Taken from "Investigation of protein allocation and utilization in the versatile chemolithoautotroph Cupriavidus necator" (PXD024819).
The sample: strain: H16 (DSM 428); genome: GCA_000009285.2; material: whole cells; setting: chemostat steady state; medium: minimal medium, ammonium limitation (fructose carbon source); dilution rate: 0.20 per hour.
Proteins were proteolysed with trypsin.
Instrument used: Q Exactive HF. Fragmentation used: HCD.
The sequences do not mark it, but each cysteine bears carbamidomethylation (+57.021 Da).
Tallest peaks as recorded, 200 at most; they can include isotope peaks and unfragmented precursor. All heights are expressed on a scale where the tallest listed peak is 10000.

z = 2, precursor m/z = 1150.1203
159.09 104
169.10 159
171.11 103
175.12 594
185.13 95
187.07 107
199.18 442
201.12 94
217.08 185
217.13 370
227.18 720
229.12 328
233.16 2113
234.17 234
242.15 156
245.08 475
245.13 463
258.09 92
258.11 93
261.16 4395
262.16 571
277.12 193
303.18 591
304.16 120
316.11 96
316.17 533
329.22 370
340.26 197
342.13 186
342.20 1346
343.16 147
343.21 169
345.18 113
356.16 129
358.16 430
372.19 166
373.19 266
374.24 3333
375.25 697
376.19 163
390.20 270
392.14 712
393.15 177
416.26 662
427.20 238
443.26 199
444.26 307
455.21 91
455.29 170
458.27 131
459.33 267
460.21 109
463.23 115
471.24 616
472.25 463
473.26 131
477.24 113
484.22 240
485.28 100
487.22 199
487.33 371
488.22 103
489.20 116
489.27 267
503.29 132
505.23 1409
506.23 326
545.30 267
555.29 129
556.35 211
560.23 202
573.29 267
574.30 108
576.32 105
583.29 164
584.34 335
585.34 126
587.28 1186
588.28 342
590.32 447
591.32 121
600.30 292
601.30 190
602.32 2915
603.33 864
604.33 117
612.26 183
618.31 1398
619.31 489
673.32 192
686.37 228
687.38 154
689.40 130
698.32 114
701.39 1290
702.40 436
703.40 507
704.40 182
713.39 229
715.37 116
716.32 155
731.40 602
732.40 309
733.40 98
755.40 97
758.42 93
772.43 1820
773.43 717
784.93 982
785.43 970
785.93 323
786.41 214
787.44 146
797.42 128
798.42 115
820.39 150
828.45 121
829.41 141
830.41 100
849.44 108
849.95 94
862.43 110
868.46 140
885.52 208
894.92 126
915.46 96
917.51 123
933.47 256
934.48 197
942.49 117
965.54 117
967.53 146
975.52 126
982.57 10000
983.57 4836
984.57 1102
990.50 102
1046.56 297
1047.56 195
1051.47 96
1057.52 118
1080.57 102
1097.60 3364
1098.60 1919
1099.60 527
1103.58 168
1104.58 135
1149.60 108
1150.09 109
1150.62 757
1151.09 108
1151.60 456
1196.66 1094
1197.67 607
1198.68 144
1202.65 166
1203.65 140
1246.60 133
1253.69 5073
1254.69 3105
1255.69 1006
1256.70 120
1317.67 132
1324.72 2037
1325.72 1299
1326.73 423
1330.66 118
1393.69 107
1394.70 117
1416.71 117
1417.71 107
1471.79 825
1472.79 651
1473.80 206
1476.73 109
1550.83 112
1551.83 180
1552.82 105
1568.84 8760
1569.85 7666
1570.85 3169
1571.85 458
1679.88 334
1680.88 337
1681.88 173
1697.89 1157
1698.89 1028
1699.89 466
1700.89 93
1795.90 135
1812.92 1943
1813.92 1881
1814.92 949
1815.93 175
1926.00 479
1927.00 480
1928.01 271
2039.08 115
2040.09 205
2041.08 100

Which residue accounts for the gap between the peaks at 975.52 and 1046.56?
They sit 71.04 apart, and that matches alanine (A) (residue mass 71.04).

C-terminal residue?
Arginine (R)

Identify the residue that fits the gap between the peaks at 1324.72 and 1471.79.
Between the peaks lies a gap of 147.07, matching phenylalanine (F), for which the residue mass is 147.07.

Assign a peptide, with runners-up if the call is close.
FILLDEPFAGVDPIAVGEIQR
Estimated confidence: almost certain

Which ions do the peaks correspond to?
982.57: y(9) | 1568.84: y(15) | 1569.85: y(15) iso1 | 1253.69: y(12) | 983.57: y(9) iso1 | 261.16: b(2) | 1097.60: y(10) | 374.24: b(3) | 1570.85: y(15) iso2 | 1254.69: y(12) iso1 | 602.32: y(5) | 233.16: a(2) | 1324.72: y(13) | 1812.92: y(17) | 1098.60: y(10) iso1 | 1813.92: y(17) iso1 | 772.43: y(7) | 342.20: internal-LLD | 1325.72: y(13) iso1 | 701.39: y(6) | 587.28: internal-PFAGVD | 984.57: y(9) iso2 | 1196.66: y(11) | 1255.69: y(12) iso2 | 784.93: y(15)++ | 785.43: y(15)++ iso1 | 1814.92: y(17) iso2 | 603.33: y(5) iso1 | 1471.79: y(14) | 227.18: internal-IL | 773.43: y(7) iso1 | 375.25: b(3) iso1 | 416.26: y(3) | 1472.79: y(14) iso1 | 471.24: internal-LLDE | 1197.67: y(11) iso1 | 731.40: b(6) | 175.12: y(1) | 303.18: y(2) | 262.16: b(2) iso1 | 316.17: internal-PFA | 1099.60: y(10) iso2 | 703.40: a(6) | 1927.00: y(18) iso1 | 1926.00: y(18) | 245.08: internal-DE | 245.13: internal-PF | 472.25: internal-PFAGV | 1571.85: y(15) iso3 | 590.32: y(11)-NH3++ | 199.18: internal-IL-CO | 702.40: y(6) iso1 | 358.16: internal-LDE | 1326.73: y(13) iso2 | 487.33: b(4) | 217.13: internal-PF-CO | 588.28: internal-PFAGVD iso1 | 584.34: b(5)-H2O | 229.12: internal-LD | 785.93: y(15)++ iso2 | 732.40: b(6) iso1 | 1046.56: b(9) | 1928.01: y(18) iso2 | 545.30: y(4) | 459.33: a(4) | 373.19: internal-PFAG | 234.17: a(2) iso1 | 713.39: b(6)-H2O | 885.52: y(8) | 1473.80: y(14) iso2 | 2040.09: y(19) iso1 | 340.26: internal-ILL | 1047.56: b(9) iso1 | 342.13: internal-DEP | 217.08: internal-DE-CO | 704.40: a(6) iso1 | 1551.83: y(15)-NH3 | 1815.93: y(17) iso3 | 455.29: internal-ILLD | 343.21: internal-LLD iso1 | 1103.58: b(10) | 1202.65: b(11) | 242.15: internal-IQ | 343.16: internal-AGVD | 1198.68: y(11) iso2 | 1203.65: b(11) iso1 | 1795.90: y(17)-NH3 | 1104.58: b(10) iso1 | 1317.67: b(12) | 473.26: internal-PFAGV iso1 | 975.52: b(8) | 585.34: b(5)-H2O iso1 | 828.45: b(7) | 1256.70: y(12) iso3 | 965.54: y(9)-NH3 | 604.33: y(5) iso2 | 489.20: internal-DEPF | 2039.08: y(19) | 1550.83: y(15)-H2O | 849.44: y(16)++ | 187.07: internal-GE | 1552.82: y(15)-NH3 iso1 | 171.11: internal-AV | 1080.57: y(10)-NH3 | 2041.08: y(19) iso2 | 733.40: b(6) iso2 | 755.40: y(7)-NH3 | 185.13: internal-IA | 849.95: y(16)++ iso1 | 201.12: internal-LD-CO | 455.21: internal-LDEP